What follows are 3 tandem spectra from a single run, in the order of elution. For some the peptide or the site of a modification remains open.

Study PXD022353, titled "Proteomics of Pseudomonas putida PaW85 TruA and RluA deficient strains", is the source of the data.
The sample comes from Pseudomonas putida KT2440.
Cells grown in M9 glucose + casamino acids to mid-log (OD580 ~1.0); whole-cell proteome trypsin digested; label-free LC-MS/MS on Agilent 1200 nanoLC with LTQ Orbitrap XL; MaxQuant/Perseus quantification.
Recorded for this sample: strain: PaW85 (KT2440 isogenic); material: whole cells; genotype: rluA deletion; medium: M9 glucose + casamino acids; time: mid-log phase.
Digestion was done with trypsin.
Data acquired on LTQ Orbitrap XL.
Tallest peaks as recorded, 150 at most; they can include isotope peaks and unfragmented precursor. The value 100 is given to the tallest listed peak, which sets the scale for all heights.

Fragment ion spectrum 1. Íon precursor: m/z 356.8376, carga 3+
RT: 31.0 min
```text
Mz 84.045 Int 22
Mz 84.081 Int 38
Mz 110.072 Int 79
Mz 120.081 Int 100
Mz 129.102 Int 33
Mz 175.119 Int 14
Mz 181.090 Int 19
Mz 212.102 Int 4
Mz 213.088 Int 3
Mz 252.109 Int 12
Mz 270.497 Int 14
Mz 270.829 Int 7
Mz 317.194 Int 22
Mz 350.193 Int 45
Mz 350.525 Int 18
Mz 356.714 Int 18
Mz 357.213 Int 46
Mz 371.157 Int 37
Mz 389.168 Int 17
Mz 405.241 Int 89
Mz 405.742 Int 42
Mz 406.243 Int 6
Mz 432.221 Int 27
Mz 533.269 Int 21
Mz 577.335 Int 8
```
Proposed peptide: HNHFTDAAR, probability 99%
Elemental formula: C45H65N17O14 | Error: +1.2 ppm | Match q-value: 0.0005 | Residues the ladder does not order: H1-N2
Fragment ions: y1 at 175.119; y3 at 317.194; y4 at 432.221; y5 at 533.269; b2 at 252.109; b3 at 389.168; b3-H2O at 371.157; immonium H at 110.072; immonium F at 120.081

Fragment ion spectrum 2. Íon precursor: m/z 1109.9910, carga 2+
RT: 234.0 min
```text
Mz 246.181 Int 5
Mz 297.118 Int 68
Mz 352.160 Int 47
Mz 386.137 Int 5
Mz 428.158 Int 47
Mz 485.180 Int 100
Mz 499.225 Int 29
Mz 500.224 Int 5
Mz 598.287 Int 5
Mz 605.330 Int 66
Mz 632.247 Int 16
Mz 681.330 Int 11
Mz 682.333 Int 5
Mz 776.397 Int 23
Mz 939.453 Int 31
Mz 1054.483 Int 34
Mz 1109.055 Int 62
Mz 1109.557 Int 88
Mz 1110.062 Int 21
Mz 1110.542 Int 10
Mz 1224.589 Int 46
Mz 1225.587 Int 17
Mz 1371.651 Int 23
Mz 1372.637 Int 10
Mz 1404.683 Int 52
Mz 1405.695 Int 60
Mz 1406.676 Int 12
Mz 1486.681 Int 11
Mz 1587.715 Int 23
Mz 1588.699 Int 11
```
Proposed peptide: (-17.03)-QANMGFTDFGLDYGNPDFVK, probability 99%
Elemental formula: C101H139N23O32S | Error: -0.1 ppm | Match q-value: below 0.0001 | Residues the ladder does not order: Q1-N3, G10-L11, G14-N15, P16-F18, V19-K20
Fragment ions: y2 at 246.181; y5 at 605.330; y7 at 776.397; y8 at 939.453; y9 at 1054.483; y11 at 1224.589; y12 at 1371.651; y13 at 1486.681; y14 at 1587.715; b3 at 297.118; b4 at 428.158; b5 at 485.180; b6 at 632.247; y11 isotope at 1225.587

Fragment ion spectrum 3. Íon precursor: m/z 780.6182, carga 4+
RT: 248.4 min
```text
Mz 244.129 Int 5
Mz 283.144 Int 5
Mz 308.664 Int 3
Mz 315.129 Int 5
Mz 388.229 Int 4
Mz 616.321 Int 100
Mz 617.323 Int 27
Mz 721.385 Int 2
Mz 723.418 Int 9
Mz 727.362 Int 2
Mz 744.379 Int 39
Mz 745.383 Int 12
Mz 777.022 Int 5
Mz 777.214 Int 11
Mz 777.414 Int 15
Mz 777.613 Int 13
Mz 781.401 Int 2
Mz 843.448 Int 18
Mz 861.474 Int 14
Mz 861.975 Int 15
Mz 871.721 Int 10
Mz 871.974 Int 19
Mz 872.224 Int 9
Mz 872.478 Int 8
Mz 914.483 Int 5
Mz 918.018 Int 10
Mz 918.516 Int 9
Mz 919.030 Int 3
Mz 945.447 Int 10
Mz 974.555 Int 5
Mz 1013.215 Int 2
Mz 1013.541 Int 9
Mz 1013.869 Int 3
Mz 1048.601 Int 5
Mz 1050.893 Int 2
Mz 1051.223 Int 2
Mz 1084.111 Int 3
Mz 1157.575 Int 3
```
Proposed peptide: YFDNANEFSLYSAIQQADQAVQPMAAAR, probability 60%
Fragment ions: y4 at 388.229; y6 at 616.321; y6 2+ at 308.664; y7 at 744.379; y8 at 843.448; y9 at 914.483; y11 at 1157.575; a2 at 283.144; int. ANE at 315.129; y6 isotope at 617.323; y7 isotope at 745.383